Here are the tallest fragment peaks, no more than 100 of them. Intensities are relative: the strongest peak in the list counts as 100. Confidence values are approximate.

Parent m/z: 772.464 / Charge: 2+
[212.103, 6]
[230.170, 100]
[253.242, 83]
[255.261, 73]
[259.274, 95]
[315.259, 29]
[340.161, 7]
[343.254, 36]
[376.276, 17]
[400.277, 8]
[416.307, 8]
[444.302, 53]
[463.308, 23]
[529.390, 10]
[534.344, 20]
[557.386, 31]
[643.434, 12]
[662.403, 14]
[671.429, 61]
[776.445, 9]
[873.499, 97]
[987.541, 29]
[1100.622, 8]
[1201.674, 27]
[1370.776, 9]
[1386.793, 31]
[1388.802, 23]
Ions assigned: y1 +K[TMT6plex] at 376.28 | y2 +S at 463.31 | y3 +A at 534.34 | y4 +Q at 662.40 | y5 +N at 776.45 | y6 +P at 873.50 | y7 +N at 987.54 | y8 +L at 1100.62 | y9 +T at 1201.67 | b1 +[TMT6plex]-I at 343.25 | b2 +T at 444.30 | b3 +L at 557.39 | b4 +N at 671.43 | a1 at 315.26 | a2 at 416.31 | a3 at 529.39 | a4 at 643.43 | int NP at 212.10 | int PNQ at 340.16 | tag ion at 230.17
Assignment: [TMT6plex]-ITLNPNQASK[TMT6plex]
Certainty: very strong, 99%
PTMs: a TMT 6/10/11-plex tag on the N-terminus and a TMT 6/10/11-plex tag on K10; Monoisotopic mass: 1542.9135 Da; Cleavages seen: 9 of 9; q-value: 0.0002; Source protein: Peroxin-19 (MGAL_10B046529, A0A8B6H8H9); Position in protein: 488-497; Measured neutral mass: 1542.913 Da; Residues the ladder does not order: none

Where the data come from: The sample was taken from Mytilus galloprovincialis. Sample conditions: run type: fraction series; material: gills; mixed conditions: control, solvent control (acetone) and TDCPP 10 µg/L at 7 and 28 days; extract: high pH reversed-phase peptide fraction; fraction: fraction 7. Proteolysis was carried out with trypsin. Instrument | LTQ Orbitrap Elite.